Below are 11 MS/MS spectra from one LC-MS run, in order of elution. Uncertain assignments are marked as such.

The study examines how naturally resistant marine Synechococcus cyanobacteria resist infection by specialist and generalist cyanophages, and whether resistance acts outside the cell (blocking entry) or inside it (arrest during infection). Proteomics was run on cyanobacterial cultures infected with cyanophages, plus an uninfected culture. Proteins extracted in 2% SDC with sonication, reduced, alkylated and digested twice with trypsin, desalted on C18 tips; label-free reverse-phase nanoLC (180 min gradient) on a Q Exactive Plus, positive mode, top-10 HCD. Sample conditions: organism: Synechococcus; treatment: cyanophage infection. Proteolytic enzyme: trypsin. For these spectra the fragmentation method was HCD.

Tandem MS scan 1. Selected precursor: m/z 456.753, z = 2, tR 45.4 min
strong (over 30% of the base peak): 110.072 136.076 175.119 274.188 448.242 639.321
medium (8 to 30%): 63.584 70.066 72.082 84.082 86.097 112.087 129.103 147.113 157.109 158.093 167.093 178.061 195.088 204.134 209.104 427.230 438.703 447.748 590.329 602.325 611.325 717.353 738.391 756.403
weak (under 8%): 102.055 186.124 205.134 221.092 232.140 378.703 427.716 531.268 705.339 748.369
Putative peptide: RPNAAEVR [0.40]; RPGTGAPTR [0.10]
Another sequence also explains some of the peaks.
Identified fragments for the leading candidate:
mz,ion
175.12,y1 +R
274.19,y2 +V
756.40,y7
378.70,y7(2+)
639.32,b6
738.39,b7 +V
157.11,y1-18
158.09,y1-17
611.33,a6
447.75,precursor-18(2+)
448.24,precursor-17(2+)
70.07,imm. P
72.08,imm. V
102.06,imm. E
112.09,imm. R-17

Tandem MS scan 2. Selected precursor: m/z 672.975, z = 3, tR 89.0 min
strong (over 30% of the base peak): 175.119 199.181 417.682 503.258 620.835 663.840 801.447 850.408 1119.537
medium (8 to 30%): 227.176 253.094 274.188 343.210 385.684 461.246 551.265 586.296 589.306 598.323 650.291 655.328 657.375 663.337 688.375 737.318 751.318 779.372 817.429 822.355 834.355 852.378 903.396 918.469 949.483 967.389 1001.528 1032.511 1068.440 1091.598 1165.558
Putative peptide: IGEVHDGAAVTDW(+15.99)M(+15.99)AQER [0.40]
Identified fragments:
mz,ion
175.12,y1 +R
503.26,y4 +AQE
650.29,y5 +M(+15.99)
852.38,y6 +W(+15.99)
967.39,y7 +D
1068.44,y8 +T
779.37,b8
850.41,b9 +A
949.48,b10 +V
1165.56,b12 +TD
586.30,y5-64
834.36,y6-18
417.68,y6-18(2+)
903.40,y7-64
1032.51,b11-18

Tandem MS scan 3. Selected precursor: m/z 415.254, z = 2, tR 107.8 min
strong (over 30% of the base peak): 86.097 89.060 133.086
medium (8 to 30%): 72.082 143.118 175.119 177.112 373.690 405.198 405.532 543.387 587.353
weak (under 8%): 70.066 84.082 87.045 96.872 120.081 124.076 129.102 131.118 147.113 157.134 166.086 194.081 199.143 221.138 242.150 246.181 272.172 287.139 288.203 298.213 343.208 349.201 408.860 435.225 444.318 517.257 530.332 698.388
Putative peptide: LQGLELR picked at isotope +1 [0.55]
Identified fragments:
mz,ion
175.12,y1 +R
288.20,y2 +L
530.33,y4 +LE
587.35,y5 +G
242.15,b2 +LQ
698.39,y6-17
349.20,y6-18(2+)
86.10,imm. L/I

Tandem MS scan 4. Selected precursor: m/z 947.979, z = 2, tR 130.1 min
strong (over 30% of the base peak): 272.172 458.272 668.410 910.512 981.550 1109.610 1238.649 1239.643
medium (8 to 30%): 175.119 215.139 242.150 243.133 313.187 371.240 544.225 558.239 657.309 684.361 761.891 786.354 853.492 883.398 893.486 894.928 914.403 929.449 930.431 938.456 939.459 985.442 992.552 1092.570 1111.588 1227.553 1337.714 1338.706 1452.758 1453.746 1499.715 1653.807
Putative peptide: not identified

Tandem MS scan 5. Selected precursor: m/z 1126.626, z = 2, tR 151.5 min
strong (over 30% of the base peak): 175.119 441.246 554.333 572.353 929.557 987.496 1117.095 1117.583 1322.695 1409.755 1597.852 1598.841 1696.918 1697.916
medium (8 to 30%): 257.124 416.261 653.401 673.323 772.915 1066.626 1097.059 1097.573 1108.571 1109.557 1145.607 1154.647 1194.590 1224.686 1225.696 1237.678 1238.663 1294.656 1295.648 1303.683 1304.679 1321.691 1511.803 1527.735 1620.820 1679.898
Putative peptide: IAQQIVSTGQASHPFIGVQLR picked at isotope +2 [0.99]
Identified fragments:
mz,ion
175.12,y1 +R
416.26,y3 +QL
572.35,y5 +GV
929.56,y8 +PFI
1066.63,y9 +H
1224.69,y11 +AS
1409.76,y13 +GQ
1597.85,y15 +ST
1696.92,y16 +V
441.25,b4
554.33,b5 +I
653.40,b6 +V
1321.69,b13
1679.90,y16-17
1303.68,b13-18
1304.68,b13-17
1117.10,precursor-17(2+)
257.12,internal QQ
1225.70,y11 M+1
1322.70,b13 M+1
1697.92,y16 M+1

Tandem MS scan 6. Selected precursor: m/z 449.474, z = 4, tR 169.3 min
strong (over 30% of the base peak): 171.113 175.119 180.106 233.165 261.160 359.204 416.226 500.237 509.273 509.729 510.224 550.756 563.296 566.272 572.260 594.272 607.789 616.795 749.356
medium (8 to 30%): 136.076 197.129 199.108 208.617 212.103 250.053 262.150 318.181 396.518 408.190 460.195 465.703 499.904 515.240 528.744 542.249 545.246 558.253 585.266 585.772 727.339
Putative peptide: VPTPNVSAVDLTFGPSR plus a calcium ion in place of two protons (+37.947 Da), site not determined [0.90]
Identified fragments:
mz,ion
175.12,y1 +R
262.15,y2 +S
359.20,y3 +P
180.11,y3(2+)
416.23,y4 +G
208.62,y4(2+)
563.30,y5 +F
465.70,y8(2+) +D(+37.95)LT
515.24,y9(2+) +V
550.76,y10(2+) +A
594.27,y11(2+) +S
749.36,y14(2+) +PNV
197.13,b2 +VP
509.27,b5 +TPN
542.25,y10-17(2+)
585.27,y11-18(2+)
171.11,internal AV
199.11,internal PT
212.10,internal PN
585.77,y11-18(2+) M+1

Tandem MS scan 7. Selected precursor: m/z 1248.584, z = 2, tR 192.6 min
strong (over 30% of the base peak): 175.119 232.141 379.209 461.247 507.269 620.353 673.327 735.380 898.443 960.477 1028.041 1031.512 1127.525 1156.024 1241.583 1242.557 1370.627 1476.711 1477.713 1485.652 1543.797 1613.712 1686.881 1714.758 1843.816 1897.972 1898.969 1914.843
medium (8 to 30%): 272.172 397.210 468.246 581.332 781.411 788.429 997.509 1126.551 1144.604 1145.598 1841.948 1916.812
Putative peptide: AIGPLEAETQDEDEVYDLQFGR picked at isotope +1 [0.98]
Identified fragments:
mz,ion
175.12,y1 +R
232.14,y2 +G
379.21,y3 +F
507.27,y4 +Q
620.35,y5 +L
735.38,y6 +D
898.44,y7 +Y
997.51,y8 +V
1126.55,y9 +E
1241.58,y10 +D
1370.63,y11 +E
1485.65,y12 +D
1613.71,y13 +Q
1714.76,y14 +T
1843.82,y15 +E
1914.84,y16 +A
1156.02,y20(2+)
581.33,b6
781.41,b8 +AE
397.21,internal GPLE

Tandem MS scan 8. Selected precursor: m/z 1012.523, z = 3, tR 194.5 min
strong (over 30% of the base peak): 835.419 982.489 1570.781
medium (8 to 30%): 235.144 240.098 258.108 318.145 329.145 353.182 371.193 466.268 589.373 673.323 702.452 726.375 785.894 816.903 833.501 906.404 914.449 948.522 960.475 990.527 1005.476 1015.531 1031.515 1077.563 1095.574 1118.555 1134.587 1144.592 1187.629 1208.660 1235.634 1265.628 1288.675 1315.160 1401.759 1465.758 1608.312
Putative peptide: KAMLEDM(+15.99)AVLTN(+0.98)GQLITEDAGLKLENAK picked at isotope +2 [0.55]
Identified fragments:
mz,ion
1187.63,y11
1288.68,y12 +T
1401.76,y13 +I
906.40,b8
1005.48,b9 +V
1118.56,b10 +L
816.90,b15(2+)
990.53,precursor-64(3+)

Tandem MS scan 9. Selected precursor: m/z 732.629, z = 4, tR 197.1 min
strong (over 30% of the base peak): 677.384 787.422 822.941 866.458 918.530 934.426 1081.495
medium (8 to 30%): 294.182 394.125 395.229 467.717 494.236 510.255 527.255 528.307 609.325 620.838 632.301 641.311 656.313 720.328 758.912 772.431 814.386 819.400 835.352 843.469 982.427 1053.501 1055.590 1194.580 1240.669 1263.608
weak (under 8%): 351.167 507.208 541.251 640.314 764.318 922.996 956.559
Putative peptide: VAADHPEVDFLSAGYLGQHPLVVDTFK picked at isotope +2 [0.99]
Identified fragments:
mz,ion
294.18,y2 +FK
395.23,y3 +T
510.26,y4 +D
609.33,y5 +V
918.53,y8 +PLV
1055.59,y9 +H
1240.67,y11 +GQ
620.84,y11(2+)
677.38,y12(2+) +L
758.91,y13(2+) +Y
787.42,y14(2+) +G
822.94,y15(2+) +A
866.46,y16(2+) +S
923.00,y17(2+) +L
494.24,b5
720.33,b7 +PE
819.40,b8 +V
934.43,b9 +D
467.72,b9(2+)
1081.50,b10 +F
541.25,b10(2+)
1194.58,b11 +L
641.31,b12(2+) +S
1263.61,b12-18
632.30,b12-18(2+)
1053.50,a10

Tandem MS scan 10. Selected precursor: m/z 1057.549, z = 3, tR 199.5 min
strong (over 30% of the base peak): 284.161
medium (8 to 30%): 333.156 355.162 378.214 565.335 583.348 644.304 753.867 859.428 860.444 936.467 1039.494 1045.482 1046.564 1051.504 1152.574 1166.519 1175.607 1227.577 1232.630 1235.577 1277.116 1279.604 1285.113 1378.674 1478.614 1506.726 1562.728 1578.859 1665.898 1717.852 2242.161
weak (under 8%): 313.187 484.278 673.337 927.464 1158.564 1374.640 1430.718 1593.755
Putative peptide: RQFLDLSSVEGPTGQTVQLGQPAAFQEPPA picked at isotope +2 [0.55]; RQFLDLSSVEGPTGQ(+0.98)TVQLGQPAAFQEPPA picked at isotope +1 [0.05]
A deamidated peptide is hard to tell from a heavier isotope of the unmodified one.
Identified fragments for the leading candidate:
mz,ion
284.16,y3 +PPA
927.46,y9
1046.56,b9
1175.61,b10 +E
1232.63,b11 +G
1430.72,b13 +PT
2242.16,b21
378.21,b6-18(2+)
355.16,internal QEP
644.30,internal PAAFQE

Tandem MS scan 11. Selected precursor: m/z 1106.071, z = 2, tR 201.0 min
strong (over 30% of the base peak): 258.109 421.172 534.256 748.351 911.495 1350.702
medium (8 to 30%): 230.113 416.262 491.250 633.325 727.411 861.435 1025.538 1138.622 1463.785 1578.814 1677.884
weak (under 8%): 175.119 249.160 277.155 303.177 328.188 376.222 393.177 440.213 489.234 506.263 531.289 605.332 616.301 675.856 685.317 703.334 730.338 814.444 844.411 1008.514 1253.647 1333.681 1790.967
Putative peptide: (+57.02)-AEYLVDLPDINPSPVDLQR [0.70]
Identified fragments:
mz,ion
175.12,y1 +R
303.18,y2 +Q
416.26,y3 +L
531.29,y4 +D
727.41,y6 +PV
814.44,y7 +S
911.50,y8 +P
1025.54,y9 +N
1138.62,y10 +I
1253.65,y11 +D
1350.70,y12 +P
675.86,y12(2+)
1463.79,y13 +L
1578.81,y14 +D
1677.88,y15 +V
1790.97,y16 +L
258.11,b2 +(+57.02)-AE
421.17,b3 +Y
534.26,b4 +L
633.33,b5 +V
748.35,b6 +D
861.44,b7 +L
1008.51,y9-17
1333.68,y12-17
730.34,b6-18
230.11,a2
393.18,a3
506.26,a4
605.33,a5
249.16,internal YL-28
277.16,internal YL
328.19,internal LVD
376.22,internal YLV
440.21,internal PDIN
491.25,internal YLVD